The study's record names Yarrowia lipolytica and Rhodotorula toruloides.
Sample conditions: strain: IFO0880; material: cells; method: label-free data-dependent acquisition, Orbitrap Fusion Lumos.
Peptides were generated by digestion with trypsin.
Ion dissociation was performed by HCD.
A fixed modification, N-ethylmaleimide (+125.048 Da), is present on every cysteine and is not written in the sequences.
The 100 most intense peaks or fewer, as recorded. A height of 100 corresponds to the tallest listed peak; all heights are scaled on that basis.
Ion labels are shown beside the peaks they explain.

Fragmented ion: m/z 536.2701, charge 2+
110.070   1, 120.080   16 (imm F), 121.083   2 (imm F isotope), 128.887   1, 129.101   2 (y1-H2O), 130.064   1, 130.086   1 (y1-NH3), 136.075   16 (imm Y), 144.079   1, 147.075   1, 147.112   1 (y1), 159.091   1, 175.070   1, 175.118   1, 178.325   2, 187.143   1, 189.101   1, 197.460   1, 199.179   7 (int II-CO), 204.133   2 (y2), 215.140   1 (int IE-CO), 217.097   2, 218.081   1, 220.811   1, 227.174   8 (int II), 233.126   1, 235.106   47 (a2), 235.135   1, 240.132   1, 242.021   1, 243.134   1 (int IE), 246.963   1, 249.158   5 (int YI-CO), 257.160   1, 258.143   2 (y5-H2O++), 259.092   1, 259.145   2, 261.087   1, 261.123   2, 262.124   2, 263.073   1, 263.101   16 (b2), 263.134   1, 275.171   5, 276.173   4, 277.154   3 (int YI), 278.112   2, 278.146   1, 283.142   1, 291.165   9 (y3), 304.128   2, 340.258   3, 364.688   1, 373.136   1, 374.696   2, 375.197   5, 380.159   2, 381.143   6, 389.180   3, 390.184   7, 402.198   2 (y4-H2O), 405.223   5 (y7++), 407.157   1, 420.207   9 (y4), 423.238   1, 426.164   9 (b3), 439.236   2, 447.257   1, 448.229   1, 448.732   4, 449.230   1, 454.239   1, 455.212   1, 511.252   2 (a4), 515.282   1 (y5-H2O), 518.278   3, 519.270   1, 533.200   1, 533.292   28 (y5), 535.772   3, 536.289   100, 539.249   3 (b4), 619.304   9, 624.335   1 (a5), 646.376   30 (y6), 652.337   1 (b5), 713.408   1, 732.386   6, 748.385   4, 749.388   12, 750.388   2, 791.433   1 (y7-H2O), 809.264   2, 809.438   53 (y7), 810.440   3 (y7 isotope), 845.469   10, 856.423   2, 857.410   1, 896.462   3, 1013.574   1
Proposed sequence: N[Deamidated]FYIIESGK [confident, 99%]
Modifications: deamidation on N1 | Chemical formula: C50H74N10O16 | Precursor error: -2.6 ppm | Matched intensity: 53% | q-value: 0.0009 | Precursor neutral mass: 1070.526 Da | Residues whose order the peaks leave open: N1-F2